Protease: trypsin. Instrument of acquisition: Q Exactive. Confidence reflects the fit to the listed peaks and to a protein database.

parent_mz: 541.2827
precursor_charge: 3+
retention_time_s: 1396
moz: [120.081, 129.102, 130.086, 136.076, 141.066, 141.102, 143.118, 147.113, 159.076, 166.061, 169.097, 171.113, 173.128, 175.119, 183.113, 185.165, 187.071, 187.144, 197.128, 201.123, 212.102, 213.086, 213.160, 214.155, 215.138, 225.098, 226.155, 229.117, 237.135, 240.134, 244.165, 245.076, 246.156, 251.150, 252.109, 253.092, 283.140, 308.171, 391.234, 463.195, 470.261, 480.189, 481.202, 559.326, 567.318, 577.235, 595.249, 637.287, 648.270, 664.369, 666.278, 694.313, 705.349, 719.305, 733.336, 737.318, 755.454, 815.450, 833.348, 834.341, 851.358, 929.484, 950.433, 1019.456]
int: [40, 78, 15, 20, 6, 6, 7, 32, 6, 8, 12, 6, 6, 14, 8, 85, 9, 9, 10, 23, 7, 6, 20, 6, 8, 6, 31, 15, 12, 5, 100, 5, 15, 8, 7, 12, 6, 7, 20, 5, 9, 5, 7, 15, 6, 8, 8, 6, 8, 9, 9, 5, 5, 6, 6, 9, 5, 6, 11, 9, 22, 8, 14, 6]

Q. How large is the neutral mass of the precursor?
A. 1620.826 Da, calculated as (m/z − 1.00728) × 3.

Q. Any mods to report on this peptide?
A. None to report.

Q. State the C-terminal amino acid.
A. Lysine, symbol K.

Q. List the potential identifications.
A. IVEVDHNAANPAFPK [99%]

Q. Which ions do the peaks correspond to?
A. 147.11 = y1 +K; 244.17 = y2 +P; 391.23 = y3 +F; 559.33 = y5 +PA; 929.48 = y9; 705.35 = y13(2+); 213.16 = b2 +IV; 129.10 = y1-18; 130.09 = y1-17; 226.16 = y2-18; 185.17 = a2; 283.14 = internal ANP; 481.20 = internal EVDH; 120.08 = Imm-F

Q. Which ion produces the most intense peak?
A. The peak at m/z 244.165 is y2: the last 2 residues (PK), charge 1+.

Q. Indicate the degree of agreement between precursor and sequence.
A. The calculated value is m/z 541.2826, and the resulting error is +0.2 ppm.

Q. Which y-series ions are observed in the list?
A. y1, y2, y3, y5, y9 and y13.